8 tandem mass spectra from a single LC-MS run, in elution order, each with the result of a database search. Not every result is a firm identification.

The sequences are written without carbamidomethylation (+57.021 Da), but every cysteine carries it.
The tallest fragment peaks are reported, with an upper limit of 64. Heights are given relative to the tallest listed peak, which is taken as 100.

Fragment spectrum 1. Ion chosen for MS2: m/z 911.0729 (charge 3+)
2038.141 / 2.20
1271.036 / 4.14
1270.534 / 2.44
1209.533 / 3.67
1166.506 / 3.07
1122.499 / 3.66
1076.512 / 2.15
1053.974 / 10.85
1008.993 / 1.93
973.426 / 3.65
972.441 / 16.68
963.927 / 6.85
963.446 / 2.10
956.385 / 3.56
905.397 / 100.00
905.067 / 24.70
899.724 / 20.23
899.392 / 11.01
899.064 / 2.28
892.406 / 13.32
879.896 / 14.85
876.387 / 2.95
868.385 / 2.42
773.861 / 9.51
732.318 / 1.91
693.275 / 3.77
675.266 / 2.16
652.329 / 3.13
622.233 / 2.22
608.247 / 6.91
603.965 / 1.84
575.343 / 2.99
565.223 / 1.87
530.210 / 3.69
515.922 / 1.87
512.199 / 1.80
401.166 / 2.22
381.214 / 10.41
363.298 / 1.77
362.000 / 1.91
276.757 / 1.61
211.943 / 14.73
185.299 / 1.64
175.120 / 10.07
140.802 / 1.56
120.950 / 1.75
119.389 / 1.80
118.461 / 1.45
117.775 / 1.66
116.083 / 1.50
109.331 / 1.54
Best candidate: QGQSSHYGQPDRQGQNSHYGQTDR
Estimated probability: 90%
Also possible: none found
Elemental formula: C110H163N41O42
Theoretical neutral mass: 2730.1879 Da
Taxon: Homo sapiens
Stretches of unproven order: G2-Q3, G8-Q9, P10-D11, R12-N16, H18-D23
Assigned peaks:
2038.141 / 2.20 n/a
1271.036 / 4.14 b23-NH3 2+ iso1
1270.534 / 2.44 b23-NH3 2+
1209.533 / 3.67 y21 2+
1166.506 / 3.07 n/a
1122.499 / 3.66 y19 2+
1076.512 / 2.15 n/a
1053.974 / 10.85 y18 2+
1008.993 / 1.93 n/a
973.426 / 3.65 b9
972.441 / 16.68 y17 2+
963.927 / 6.85 y17-NH3 2+
963.446 / 2.10 y8
956.385 / 3.56 b9-NH3
905.397 / 100.00 precursor-NH3 3+
905.067 / 24.70 precursor-H2O 3+
899.724 / 20.23 n/a
899.392 / 11.01 n/a
899.064 / 2.28 n/a
892.406 / 13.32 n/a
879.896 / 14.85 y15 2+
876.387 / 2.95 y7
868.385 / 2.42 y23 3+
773.861 / 9.51 y13 2+
732.318 / 1.91 n/a
693.275 / 3.77 n/a
675.266 / 2.16 n/a
652.329 / 3.13 n/a
622.233 / 2.22 n/a
608.247 / 6.91 b6-NH3
603.965 / 1.84 n/a
575.343 / 2.99 n/a
565.223 / 1.87 n/a
530.210 / 3.69 n/a
515.922 / 1.87 n/a
512.199 / 1.80 n/a
401.166 / 2.22 n/a
381.214 / 10.41 n/a
363.298 / 1.77 n/a
362.000 / 1.91 n/a
276.757 / 1.61 n/a
211.943 / 14.73 n/a
185.299 / 1.64 n/a
175.120 / 10.07 y1
140.802 / 1.56 n/a
120.950 / 1.75 n/a
119.389 / 1.80 n/a
118.461 / 1.45 n/a
117.775 / 1.66 n/a
116.083 / 1.50 n/a
109.331 / 1.54 n/a

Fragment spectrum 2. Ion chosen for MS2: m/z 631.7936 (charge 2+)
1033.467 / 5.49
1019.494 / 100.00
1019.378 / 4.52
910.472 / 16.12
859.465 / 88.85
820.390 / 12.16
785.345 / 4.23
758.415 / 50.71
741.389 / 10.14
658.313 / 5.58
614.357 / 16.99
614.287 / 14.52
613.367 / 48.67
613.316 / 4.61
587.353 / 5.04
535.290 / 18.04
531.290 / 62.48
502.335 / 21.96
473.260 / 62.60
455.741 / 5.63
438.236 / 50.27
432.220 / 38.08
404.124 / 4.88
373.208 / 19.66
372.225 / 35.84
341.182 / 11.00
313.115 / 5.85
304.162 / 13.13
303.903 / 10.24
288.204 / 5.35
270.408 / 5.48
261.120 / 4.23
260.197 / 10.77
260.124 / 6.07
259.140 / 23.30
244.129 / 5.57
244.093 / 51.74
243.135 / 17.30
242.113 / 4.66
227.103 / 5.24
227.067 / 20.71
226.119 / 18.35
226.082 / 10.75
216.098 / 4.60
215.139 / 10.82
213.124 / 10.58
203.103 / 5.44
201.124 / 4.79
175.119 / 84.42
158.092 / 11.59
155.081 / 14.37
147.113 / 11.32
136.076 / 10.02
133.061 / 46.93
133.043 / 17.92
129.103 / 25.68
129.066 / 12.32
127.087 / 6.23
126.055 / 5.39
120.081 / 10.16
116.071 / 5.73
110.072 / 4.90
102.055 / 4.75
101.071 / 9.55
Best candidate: N(deam)QCTQVVQER
Estimated probability: 70%
Also possible: NQ(deam)CTQVVQER [30%]
These differ only in where the modification sits.
Taxon: Homo sapiens
Assigned peaks, taking the likeliest candidate:
1033.467 / 5.49 n/a
1019.494 / 100.00 y8
1019.378 / 4.52 n/a
910.472 / 16.12 n/a
859.465 / 88.85 y7
820.390 / 12.16 n/a
785.345 / 4.23 n/a
758.415 / 50.71 y6
741.389 / 10.14 y6-NH3
658.313 / 5.58 n/a
614.357 / 16.99 n/a
614.287 / 14.52 n/a
613.367 / 48.67 n/a
613.316 / 4.61 n/a
587.353 / 5.04 n/a
535.290 / 18.04 n/a
531.290 / 62.48 y4
502.335 / 21.96 n/a
473.260 / 62.60 n/a
455.741 / 5.63 n/a
438.236 / 50.27 n/a
432.220 / 38.08 y3
404.124 / 4.88 b3
373.208 / 19.66 n/a
372.225 / 35.84 n/a
341.182 / 11.00 n/a
313.115 / 5.85 n/a
304.162 / 13.13 y2
303.903 / 10.24 n/a
288.204 / 5.35 n/a
270.408 / 5.48 n/a
261.120 / 4.23 n/a
260.197 / 10.77 n/a
260.124 / 6.07 n/a
259.140 / 23.30 n/a
244.129 / 5.57 n/a
244.093 / 51.74 b2
243.135 / 17.30 n/a
242.113 / 4.66 n/a
227.103 / 5.24 n/a
227.067 / 20.71 b2-NH3
226.119 / 18.35 n/a
226.082 / 10.75 b2-H2O
216.098 / 4.60 a2
215.139 / 10.82 n/a
213.124 / 10.58 n/a
203.103 / 5.44 n/a
201.124 / 4.79 n/a
175.119 / 84.42 y1
158.092 / 11.59 y1-NH3
155.081 / 14.37 n/a
147.113 / 11.32 n/a
136.076 / 10.02 n/a
133.061 / 46.93 n/a
133.043 / 17.92 imm C(cam)
129.103 / 25.68 n/a
129.066 / 12.32 n/a
127.087 / 6.23 n/a
126.055 / 5.39 n/a
120.081 / 10.16 n/a
116.071 / 5.73 n/a
110.072 / 4.90 n/a
102.055 / 4.75 imm E
101.071 / 9.55 imm Q

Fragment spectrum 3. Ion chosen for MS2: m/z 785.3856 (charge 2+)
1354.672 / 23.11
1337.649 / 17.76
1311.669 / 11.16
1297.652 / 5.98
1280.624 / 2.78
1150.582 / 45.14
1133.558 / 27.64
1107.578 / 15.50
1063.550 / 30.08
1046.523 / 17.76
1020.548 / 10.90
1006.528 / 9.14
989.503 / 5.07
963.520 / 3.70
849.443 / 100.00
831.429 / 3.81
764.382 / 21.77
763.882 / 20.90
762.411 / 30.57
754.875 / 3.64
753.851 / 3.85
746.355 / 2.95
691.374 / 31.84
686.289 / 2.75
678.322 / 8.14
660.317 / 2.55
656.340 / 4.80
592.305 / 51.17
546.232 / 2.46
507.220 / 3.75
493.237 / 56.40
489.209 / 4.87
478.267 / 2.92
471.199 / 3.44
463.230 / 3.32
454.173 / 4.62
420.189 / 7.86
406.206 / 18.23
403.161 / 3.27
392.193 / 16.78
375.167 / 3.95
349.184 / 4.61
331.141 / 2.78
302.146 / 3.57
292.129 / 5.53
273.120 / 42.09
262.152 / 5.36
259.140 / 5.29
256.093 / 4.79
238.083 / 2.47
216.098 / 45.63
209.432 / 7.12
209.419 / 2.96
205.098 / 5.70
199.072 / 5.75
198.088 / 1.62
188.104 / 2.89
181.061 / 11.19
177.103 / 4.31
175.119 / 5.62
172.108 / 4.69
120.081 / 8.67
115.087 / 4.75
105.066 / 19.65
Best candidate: SQGFSGR(cit)SAVVSGSSR
Estimated probability: 99%
Also possible: none found
Elemental formula: C63H104N22O25
Theoretical neutral mass: 1568.7543 Da
Stretches of unproven order: S1-Q2
Assigned peaks:
1354.672 / 23.11 y14
1337.649 / 17.76 y14-NH3
1311.669 / 11.16 n/a
1297.652 / 5.98 y13
1280.624 / 2.78 y13-NH3
1150.582 / 45.14 y12
1133.558 / 27.64 y12-NH3
1107.578 / 15.50 n/a
1063.550 / 30.08 y11
1046.523 / 17.76 y11-NH3
1020.548 / 10.90 n/a
1006.528 / 9.14 y10
989.503 / 5.07 y10-NH3
963.520 / 3.70 n/a
849.443 / 100.00 y9
831.429 / 3.81 y9-H2O
764.382 / 21.77 n/a
763.882 / 20.90 n/a
762.411 / 30.57 y8
754.875 / 3.64 n/a
753.851 / 3.85 n/a
746.355 / 2.95 n/a
691.374 / 31.84 y7
686.289 / 2.75 n/a
678.322 / 8.14 n/a
660.317 / 2.55 n/a
656.340 / 4.80 n/a
592.305 / 51.17 y6
546.232 / 2.46 b6-H2O
507.220 / 3.75 b5
493.237 / 56.40 y5
489.209 / 4.87 b5-H2O
478.267 / 2.92 n/a
471.199 / 3.44 n/a
463.230 / 3.32 n/a
454.173 / 4.62 n/a
420.189 / 7.86 b4
406.206 / 18.23 y4
403.161 / 3.27 b4-NH3
392.193 / 16.78 a4
375.167 / 3.95 n/a
349.184 / 4.61 y3
331.141 / 2.78 n/a
302.146 / 3.57 SGR(cit) internal
292.129 / 5.53 GFS internal
273.120 / 42.09 b3
262.152 / 5.36 y2
259.140 / 5.29 n/a
256.093 / 4.79 b3-NH3
238.083 / 2.47 n/a
216.098 / 45.63 b2
209.432 / 7.12 n/a
209.419 / 2.96 n/a
205.098 / 5.70 GF internal
199.072 / 5.75 b2-NH3
198.088 / 1.62 b2-H2O
188.104 / 2.89 a2
181.061 / 11.19 n/a
177.103 / 4.31 GF-CO internal
175.119 / 5.62 y1
172.108 / 4.69 n/a
120.081 / 8.67 imm F
115.087 / 4.75 n/a
105.066 / 19.65 n/a

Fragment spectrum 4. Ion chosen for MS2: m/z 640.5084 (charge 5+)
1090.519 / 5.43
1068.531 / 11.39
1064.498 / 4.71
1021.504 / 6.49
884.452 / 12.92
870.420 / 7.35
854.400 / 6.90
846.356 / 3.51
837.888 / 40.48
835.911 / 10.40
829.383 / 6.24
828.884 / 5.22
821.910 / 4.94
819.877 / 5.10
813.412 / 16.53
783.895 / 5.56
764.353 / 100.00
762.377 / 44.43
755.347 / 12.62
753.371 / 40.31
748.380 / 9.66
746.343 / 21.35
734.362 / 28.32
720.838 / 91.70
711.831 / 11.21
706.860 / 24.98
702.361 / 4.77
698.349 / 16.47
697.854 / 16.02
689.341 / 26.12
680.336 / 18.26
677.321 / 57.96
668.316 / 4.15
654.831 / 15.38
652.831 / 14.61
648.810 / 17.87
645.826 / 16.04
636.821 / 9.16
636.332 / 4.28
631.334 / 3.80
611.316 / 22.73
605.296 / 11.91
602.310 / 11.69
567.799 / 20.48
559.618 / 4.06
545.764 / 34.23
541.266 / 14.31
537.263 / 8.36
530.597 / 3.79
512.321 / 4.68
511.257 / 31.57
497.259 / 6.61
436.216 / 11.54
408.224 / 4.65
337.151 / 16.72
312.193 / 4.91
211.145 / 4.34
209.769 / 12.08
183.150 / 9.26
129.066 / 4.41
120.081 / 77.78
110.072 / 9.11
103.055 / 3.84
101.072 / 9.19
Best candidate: RLLEGEDAHLSSSQFSSGSQSSRDVTSSSR selected as M+1
Estimated probability: 90%
Also possible: none found
Elemental formula: C128H209N43O53
Theoretical neutral mass: 3196.4981 Da
Taxon: Homo sapiens
Stretches of unproven order: R1-E4, G5-D7, S21-D24, S27-R30
Assigned peaks:
1090.519 / 5.43 n/a
1068.531 / 11.39 n/a
1064.498 / 4.71 y10-NH3
1021.504 / 6.49 b9
884.452 / 12.92 b8
870.420 / 7.35 b16-H2O 2+
854.400 / 6.90 n/a
846.356 / 3.51 n/a
837.888 / 40.48 y16 2+
835.911 / 10.40 b15 2+
829.383 / 6.24 y16-NH3 2+
828.884 / 5.22 y16-H2O 2+
821.910 / 4.94 n/a
819.877 / 5.10 n/a
813.412 / 16.53 b7
783.895 / 5.56 n/a
764.353 / 100.00 y15 2+
762.377 / 44.43 b14 2+
755.347 / 12.62 y15-H2O 2+
753.371 / 40.31 b14-H2O 2+
748.380 / 9.66 n/a
746.343 / 21.35 n/a
734.362 / 28.32 n/a
720.838 / 91.70 y14 2+
711.831 / 11.21 y14-H2O 2+
706.860 / 24.98 n/a
702.361 / 4.77 n/a
698.349 / 16.47 b13 2+
697.854 / 16.02 n/a
689.341 / 26.12 b13-H2O 2+
680.336 / 18.26 n/a
677.321 / 57.96 y13 2+
668.316 / 4.15 y13-H2O 2+
654.831 / 15.38 b12 2+
652.831 / 14.61 n/a
648.810 / 17.87 y12 2+
645.826 / 16.04 b12-H2O 2+
636.821 / 9.16 n/a
636.332 / 4.28 y6
631.334 / 3.80 n/a
611.316 / 22.73 b11 2+
605.296 / 11.91 y11 2+
602.310 / 11.69 b11-H2O 2+
567.799 / 20.48 b10 2+
559.618 / 4.06 n/a
545.764 / 34.23 n/a
541.266 / 14.31 y10 2+
537.263 / 8.36 y5
530.597 / 3.79 n/a
512.321 / 4.68 b4
511.257 / 31.57 b9 2+
497.259 / 6.61 n/a
436.216 / 11.54 y4
408.224 / 4.65 n/a
337.151 / 16.72 n/a
312.193 / 4.91 n/a
211.145 / 4.34 n/a
209.769 / 12.08 n/a
183.150 / 9.26 n/a
129.066 / 4.41 n/a
120.081 / 77.78 imm F
110.072 / 9.11 imm H
103.055 / 3.84 n/a
101.072 / 9.19 imm Q

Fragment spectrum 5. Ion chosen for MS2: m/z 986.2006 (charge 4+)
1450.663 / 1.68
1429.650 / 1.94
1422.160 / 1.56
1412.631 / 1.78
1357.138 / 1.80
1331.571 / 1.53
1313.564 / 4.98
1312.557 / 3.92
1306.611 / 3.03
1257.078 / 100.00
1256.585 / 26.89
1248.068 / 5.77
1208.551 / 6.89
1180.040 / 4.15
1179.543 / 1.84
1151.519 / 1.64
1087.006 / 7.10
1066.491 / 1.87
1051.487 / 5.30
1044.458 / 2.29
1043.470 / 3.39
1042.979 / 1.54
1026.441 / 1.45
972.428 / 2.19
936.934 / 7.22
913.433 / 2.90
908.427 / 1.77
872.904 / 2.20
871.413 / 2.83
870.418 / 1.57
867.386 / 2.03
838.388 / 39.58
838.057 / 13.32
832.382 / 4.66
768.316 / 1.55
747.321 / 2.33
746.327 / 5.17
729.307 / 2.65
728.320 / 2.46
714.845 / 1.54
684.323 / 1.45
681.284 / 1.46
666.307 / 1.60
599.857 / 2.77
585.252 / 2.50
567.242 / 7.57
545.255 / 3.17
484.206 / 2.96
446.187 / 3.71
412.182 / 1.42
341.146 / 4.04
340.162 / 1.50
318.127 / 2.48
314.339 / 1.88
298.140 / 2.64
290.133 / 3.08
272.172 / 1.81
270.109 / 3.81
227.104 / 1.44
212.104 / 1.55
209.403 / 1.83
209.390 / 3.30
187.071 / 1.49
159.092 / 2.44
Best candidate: WMQVSNPEAGETVPGGQ(deam)AQTGASTESGRQEWSSTHPR
Estimated probability: 98%
Also possible: none found
Elemental formula: C164H249N51O61S
Theoretical neutral mass: 3940.7671 Da
Taxon: Homo sapiens
Stretches of unproven order: W1-M2, S5-N6, P7-E8, G10-E11, Q19-T20, S23-E30, W31-H35, P36-R37
Assigned peaks:
1450.663 / 1.68 n/a
1429.650 / 1.94 b13
1422.160 / 1.56 n/a
1412.631 / 1.78 b13-NH3
1357.138 / 1.80 y26 2+
1331.571 / 1.53 n/a
1313.564 / 4.98 b12-NH3
1312.557 / 3.92 b12-H2O
1306.611 / 3.03 y25 2+
1257.078 / 100.00 y24 2+
1256.585 / 26.89 n/a
1248.068 / 5.77 y24-H2O 2+
1208.551 / 6.89 y23 2+
1180.040 / 4.15 y22 2+
1179.543 / 1.84 n/a
1151.519 / 1.64 y21 2+
1087.006 / 7.10 y20 2+
1066.491 / 1.87 n/a
1051.487 / 5.30 y19 2+
1044.458 / 2.29 n/a
1043.470 / 3.39 b9
1042.979 / 1.54 y19-NH3 2+
1026.441 / 1.45 b9-NH3
972.428 / 2.19 b8
936.934 / 7.22 y17 2+
913.433 / 2.90 n/a
908.427 / 1.77 y16 2+
872.904 / 2.20 y15 2+
871.413 / 2.83 y25 3+
870.418 / 1.57 y7
867.386 / 2.03 n/a
838.388 / 39.58 y24 3+
838.057 / 13.32 n/a
832.382 / 4.66 n/a
768.316 / 1.55 n/a
747.321 / 2.33 n/a
746.327 / 5.17 b6
729.307 / 2.65 b6-NH3
728.320 / 2.46 b6-H2O
714.845 / 1.54 n/a
684.323 / 1.45 n/a
681.284 / 1.46 n/a
666.307 / 1.60 n/a
599.857 / 2.77 n/a
585.252 / 2.50 PEAGET internal
567.242 / 7.57 n/a
545.255 / 3.17 b4
484.206 / 2.96 PEAGE internal
446.187 / 3.71 b3
412.182 / 1.42 NPEA internal
341.146 / 4.04 NPE internal
340.162 / 1.50 n/a
318.127 / 2.48 b2
314.339 / 1.88 n/a
298.140 / 2.64 PEA internal
290.133 / 3.08 a2
272.172 / 1.81 y2
270.109 / 3.81 n/a
227.104 / 1.44 PE internal
212.104 / 1.55 NP internal
209.403 / 1.83 n/a
209.390 / 3.30 n/a
187.071 / 1.49 GE internal
159.092 / 2.44 imm W

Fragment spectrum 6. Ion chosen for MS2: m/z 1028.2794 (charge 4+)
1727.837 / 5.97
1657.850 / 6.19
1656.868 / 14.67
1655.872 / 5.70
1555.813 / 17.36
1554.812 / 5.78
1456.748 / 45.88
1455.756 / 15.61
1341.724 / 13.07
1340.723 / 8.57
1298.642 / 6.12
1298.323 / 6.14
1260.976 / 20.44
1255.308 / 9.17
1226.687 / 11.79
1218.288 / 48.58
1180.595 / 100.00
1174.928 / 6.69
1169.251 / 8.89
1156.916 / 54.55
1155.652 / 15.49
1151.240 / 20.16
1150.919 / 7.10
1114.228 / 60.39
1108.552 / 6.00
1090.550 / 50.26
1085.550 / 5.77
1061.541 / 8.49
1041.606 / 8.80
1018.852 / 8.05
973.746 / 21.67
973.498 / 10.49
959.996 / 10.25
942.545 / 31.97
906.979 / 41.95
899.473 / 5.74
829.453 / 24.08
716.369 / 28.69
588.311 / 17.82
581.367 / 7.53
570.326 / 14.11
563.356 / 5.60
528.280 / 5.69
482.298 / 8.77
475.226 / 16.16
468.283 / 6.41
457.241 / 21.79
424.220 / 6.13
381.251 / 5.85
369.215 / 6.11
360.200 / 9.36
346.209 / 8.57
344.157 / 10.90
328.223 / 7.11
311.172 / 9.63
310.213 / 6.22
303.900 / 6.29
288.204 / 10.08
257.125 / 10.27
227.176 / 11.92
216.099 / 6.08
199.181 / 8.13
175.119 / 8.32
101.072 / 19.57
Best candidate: LSQQLAQASQTEQELQRELDALRGQCQAQALAGAELR selected as M+1
Estimated probability: 90%
Also possible: none found
Elemental formula: C169H286N56O61S
Theoretical neutral mass: 4108.0720 Da
Taxon: Homo sapiens
Stretches of unproven order: L1-Q3, T11-Q13, E14-R17, E18-D20, A21-E35
Assigned peaks:
1727.837 / 5.97 n/a
1657.850 / 6.19 n/a
1656.868 / 14.67 n/a
1655.872 / 5.70 n/a
1555.813 / 17.36 n/a
1554.812 / 5.78 n/a
1456.748 / 45.88 n/a
1455.756 / 15.61 n/a
1341.724 / 13.07 n/a
1340.723 / 8.57 n/a
1298.642 / 6.12 n/a
1298.323 / 6.14 n/a
1260.976 / 20.44 y34 3+
1255.308 / 9.17 n/a
1226.687 / 11.79 n/a
1218.288 / 48.58 y33 3+
1180.595 / 100.00 y32 3+
1174.928 / 6.69 n/a
1169.251 / 8.89 n/a
1156.916 / 54.55 y31 3+
1155.652 / 15.49 n/a
1151.240 / 20.16 n/a
1150.919 / 7.10 n/a
1114.228 / 60.39 y30 3+
1108.552 / 6.00 n/a
1090.550 / 50.26 y29 3+
1085.550 / 5.77 y20 2+
1061.541 / 8.49 y28 3+
1041.606 / 8.80 n/a
1018.852 / 8.05 y27 3+
973.746 / 21.67 n/a
973.498 / 10.49 n/a
959.996 / 10.25 n/a
942.545 / 31.97 n/a
906.979 / 41.95 y17 2+
899.473 / 5.74 y24 3+
829.453 / 24.08 n/a
716.369 / 28.69 n/a
588.311 / 17.82 n/a
581.367 / 7.53 n/a
570.326 / 14.11 b5
563.356 / 5.60 n/a
528.280 / 5.69 y5-NH3
482.298 / 8.77 n/a
475.226 / 16.16 n/a
468.283 / 6.41 n/a
457.241 / 21.79 b4
424.220 / 6.13 n/a
381.251 / 5.85 n/a
369.215 / 6.11 n/a
360.200 / 9.36 n/a
346.209 / 8.57 n/a
344.157 / 10.90 SQQ internal
328.223 / 7.11 n/a
311.172 / 9.63 b3-H2O
310.213 / 6.22 n/a
303.900 / 6.29 n/a
288.204 / 10.08 y2
257.125 / 10.27 QQ internal
227.176 / 11.92 n/a
216.099 / 6.08 SQ internal
199.181 / 8.13 n/a
175.119 / 8.32 y1
101.072 / 19.57 imm Q

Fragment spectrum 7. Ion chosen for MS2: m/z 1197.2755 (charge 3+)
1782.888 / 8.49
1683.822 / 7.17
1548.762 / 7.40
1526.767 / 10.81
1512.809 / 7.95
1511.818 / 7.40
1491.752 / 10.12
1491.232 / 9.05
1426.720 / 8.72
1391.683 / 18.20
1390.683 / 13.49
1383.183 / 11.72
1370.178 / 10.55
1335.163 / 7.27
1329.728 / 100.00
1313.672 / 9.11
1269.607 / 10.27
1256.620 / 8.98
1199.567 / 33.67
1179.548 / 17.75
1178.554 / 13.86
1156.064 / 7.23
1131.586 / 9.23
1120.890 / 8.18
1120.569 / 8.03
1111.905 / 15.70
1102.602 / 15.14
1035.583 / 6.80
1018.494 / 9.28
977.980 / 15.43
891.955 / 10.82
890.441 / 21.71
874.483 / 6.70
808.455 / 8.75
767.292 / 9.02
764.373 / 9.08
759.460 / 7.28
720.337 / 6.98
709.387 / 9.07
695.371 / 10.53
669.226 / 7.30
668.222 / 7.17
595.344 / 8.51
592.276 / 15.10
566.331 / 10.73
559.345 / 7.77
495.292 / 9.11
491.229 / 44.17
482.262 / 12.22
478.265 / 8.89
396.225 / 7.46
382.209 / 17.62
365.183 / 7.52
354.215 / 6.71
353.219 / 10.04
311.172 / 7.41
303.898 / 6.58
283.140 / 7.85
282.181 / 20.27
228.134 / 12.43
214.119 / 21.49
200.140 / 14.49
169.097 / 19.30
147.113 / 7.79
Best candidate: VNPALAELNLRSN(deam)ELGDVGVHCVLQGLQTPSCK
Estimated probability: 60%
Also possible: VNPALAELN(deam)LRSNELGDVGVHCVLQGLQTPSCK [20%]; VNPALAELNLR(cit)SNELGDVGVHCVLQGLQTPSCK [15%]
These differ only in where the modification sits.
Taxon: Homo sapiens
Assigned peaks, taking the likeliest candidate:
1782.888 / 8.49 y16
1683.822 / 7.17 y15
1548.762 / 7.40 n/a
1526.767 / 10.81 n/a
1512.809 / 7.95 n/a
1511.818 / 7.40 n/a
1491.752 / 10.12 n/a
1491.232 / 9.05 n/a
1426.720 / 8.72 n/a
1391.683 / 18.20 y25 2+
1390.683 / 13.49 y12
1383.183 / 11.72 y25-NH3 2+
1370.178 / 10.55 n/a
1335.163 / 7.27 n/a
1329.728 / 100.00 n/a
1313.672 / 9.11 n/a
1269.607 / 10.27 y23-NH3 2+
1256.620 / 8.98 n/a
1199.567 / 33.67 n/a
1179.548 / 17.75 n/a
1178.554 / 13.86 n/a
1156.064 / 7.23 n/a
1131.586 / 9.23 y10
1120.890 / 8.18 n/a
1120.569 / 8.03 n/a
1111.905 / 15.70 n/a
1102.602 / 15.14 n/a
1035.583 / 6.80 b10
1018.494 / 9.28 y9
977.980 / 15.43 y18 2+
891.955 / 10.82 y16 2+
890.441 / 21.71 y8
874.483 / 6.70 n/a
808.455 / 8.75 b8
767.292 / 9.02 n/a
764.373 / 9.08 y13 2+
759.460 / 7.28 n/a
720.337 / 6.98 y6
709.387 / 9.07 n/a
695.371 / 10.53 b7
669.226 / 7.30 n/a
668.222 / 7.17 n/a
595.344 / 8.51 PALAEL internal
592.276 / 15.10 y5
566.331 / 10.73 b6
559.345 / 7.77 n/a
495.292 / 9.11 b5
491.229 / 44.17 y4
482.262 / 12.22 PALAE internal
478.265 / 8.89 b5-NH3
396.225 / 7.46 NPAL internal
382.209 / 17.62 b4
365.183 / 7.52 b4-NH3
354.215 / 6.71 a4
353.219 / 10.04 PALA internal
311.172 / 7.41 b3
303.898 / 6.58 n/a
283.140 / 7.85 NPA internal
282.181 / 20.27 PAL internal
228.134 / 12.43 LN internal
214.119 / 21.49 b2
200.140 / 14.49 LN-CO internal
169.097 / 19.30 PA internal
147.113 / 7.79 y1

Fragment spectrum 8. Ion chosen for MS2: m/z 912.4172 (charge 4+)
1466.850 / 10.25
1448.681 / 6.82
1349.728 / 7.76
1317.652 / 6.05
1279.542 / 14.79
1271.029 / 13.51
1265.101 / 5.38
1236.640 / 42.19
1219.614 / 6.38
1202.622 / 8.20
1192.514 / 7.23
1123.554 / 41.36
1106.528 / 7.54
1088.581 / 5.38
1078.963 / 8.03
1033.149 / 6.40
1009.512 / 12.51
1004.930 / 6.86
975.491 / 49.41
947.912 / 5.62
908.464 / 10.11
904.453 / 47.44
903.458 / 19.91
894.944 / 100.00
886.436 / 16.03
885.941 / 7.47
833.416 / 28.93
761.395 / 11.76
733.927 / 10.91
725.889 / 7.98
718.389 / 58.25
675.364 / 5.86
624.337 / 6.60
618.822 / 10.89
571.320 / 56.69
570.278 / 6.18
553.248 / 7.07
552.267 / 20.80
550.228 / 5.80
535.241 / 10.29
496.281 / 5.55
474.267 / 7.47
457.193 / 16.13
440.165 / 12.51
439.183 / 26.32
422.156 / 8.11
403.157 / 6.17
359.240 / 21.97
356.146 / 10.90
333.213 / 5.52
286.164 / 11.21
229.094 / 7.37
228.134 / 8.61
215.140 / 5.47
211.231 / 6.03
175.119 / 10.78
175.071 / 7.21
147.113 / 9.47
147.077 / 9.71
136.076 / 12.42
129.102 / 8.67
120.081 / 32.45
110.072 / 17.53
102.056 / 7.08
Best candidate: SSNNFNYGAYHSLEAIYHEMDNIAADFPDLAR selected as M+1
Estimated probability: 90%
Also possible: none found
Elemental formula: C161H229N43O53S
Theoretical neutral mass: 3644.6267 Da
Taxon: Homo sapiens
Stretches of unproven order: N6-E19, L30-A31
Assigned peaks:
1466.850 / 10.25 n/a
1448.681 / 6.82 y13
1349.728 / 7.76 n/a
1317.652 / 6.05 y12
1279.542 / 14.79 b22 2+
1271.029 / 13.51 b22-NH3 2+
1265.101 / 5.38 n/a
1236.640 / 42.19 n/a
1219.614 / 6.38 n/a
1202.622 / 8.20 y11
1192.514 / 7.23 n/a
1123.554 / 41.36 n/a
1106.528 / 7.54 n/a
1088.581 / 5.38 y10
1078.963 / 8.03 n/a
1033.149 / 6.40 n/a
1009.512 / 12.51 n/a
1004.930 / 6.86 n/a
975.491 / 49.41 y9
947.912 / 5.62 n/a
908.464 / 10.11 n/a
904.453 / 47.44 y8
903.458 / 19.91 n/a
894.944 / 100.00 n/a
886.436 / 16.03 y8-H2O
885.941 / 7.47 n/a
833.416 / 28.93 y7
761.395 / 11.76 n/a
733.927 / 10.91 n/a
725.889 / 7.98 n/a
718.389 / 58.25 y6
675.364 / 5.86 n/a
624.337 / 6.60 n/a
618.822 / 10.89 n/a
571.320 / 56.69 y5
570.278 / 6.18 n/a
553.248 / 7.07 n/a
552.267 / 20.80 n/a
550.228 / 5.80 b5
535.241 / 10.29 n/a
496.281 / 5.55 n/a
474.267 / 7.47 y4
457.193 / 16.13 n/a
440.165 / 12.51 n/a
439.183 / 26.32 n/a
422.156 / 8.11 n/a
403.157 / 6.17 b4
359.240 / 21.97 y3
356.146 / 10.90 n/a
333.213 / 5.52 n/a
286.164 / 11.21 y5 2+
229.094 / 7.37 NN internal
228.134 / 8.61 NI internal
215.140 / 5.47 n/a
211.231 / 6.03 n/a
175.119 / 10.78 y1
175.071 / 7.21 b2
147.113 / 9.47 n/a
147.077 / 9.71 a2
136.076 / 12.42 imm Y
129.102 / 8.67 n/a
120.081 / 32.45 imm F
110.072 / 17.53 imm H
102.056 / 7.08 imm E

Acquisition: Species sampled: Homo sapiens. Recorded for this sample: material: stimulated saliva; extract: LysC and trypsin digest; method: nano-LC C18 reversed phase, Q Exactive HF, top12 DDA HCD. Peptides were generated by digestion with trypsin. Precursor fragmentation: HCD.